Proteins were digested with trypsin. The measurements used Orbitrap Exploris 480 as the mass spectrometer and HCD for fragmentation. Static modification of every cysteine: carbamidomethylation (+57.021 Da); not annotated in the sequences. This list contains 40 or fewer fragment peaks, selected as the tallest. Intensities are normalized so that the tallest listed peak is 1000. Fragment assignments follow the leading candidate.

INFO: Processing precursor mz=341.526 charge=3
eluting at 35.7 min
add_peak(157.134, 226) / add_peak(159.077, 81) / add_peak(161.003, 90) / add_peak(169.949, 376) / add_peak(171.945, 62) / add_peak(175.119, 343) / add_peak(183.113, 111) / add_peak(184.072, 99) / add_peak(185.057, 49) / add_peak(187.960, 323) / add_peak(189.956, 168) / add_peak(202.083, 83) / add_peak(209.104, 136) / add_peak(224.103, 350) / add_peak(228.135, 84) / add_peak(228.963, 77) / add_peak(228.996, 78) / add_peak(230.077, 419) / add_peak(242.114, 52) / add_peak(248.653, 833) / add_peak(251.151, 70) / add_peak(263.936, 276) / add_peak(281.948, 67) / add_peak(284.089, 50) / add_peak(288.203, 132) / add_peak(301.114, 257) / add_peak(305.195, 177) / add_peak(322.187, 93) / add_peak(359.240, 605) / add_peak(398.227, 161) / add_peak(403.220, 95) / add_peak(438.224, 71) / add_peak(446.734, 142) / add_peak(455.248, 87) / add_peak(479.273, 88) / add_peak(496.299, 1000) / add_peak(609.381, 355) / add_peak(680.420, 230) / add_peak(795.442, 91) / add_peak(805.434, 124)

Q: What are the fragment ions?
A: [(175.12, "y1"), (288.20, "y2"), (359.24, "y3"), (496.30, "y4"), (248.65, "y4++"), (609.38, "y5"), (305.20, "y5++"), (680.42, "y6"), (795.44, "y7"), (398.23, "y7++"), (455.25, "y8++"), (228.14, "b2"), (479.27, "y4-NH3"), (446.73, "y8-NH3++"), (202.08, "ND-CO internal"), (209.10, "HA internal"), (230.08, "ND internal"), (251.15, "LH internal"), (301.11, "NDA internal"), (322.19, "ALH internal")]

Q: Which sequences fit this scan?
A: {"INDALHALR": 0.90}

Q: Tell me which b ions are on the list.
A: b2.

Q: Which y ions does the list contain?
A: y1, y2, y3, y4, y5, y6, y7 and y8.

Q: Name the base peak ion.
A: The ion y4 gives the peak at m/z 496.299; it corresponds to the last 4 residues (HALR), charge 1+.

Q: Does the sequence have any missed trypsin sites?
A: There are none.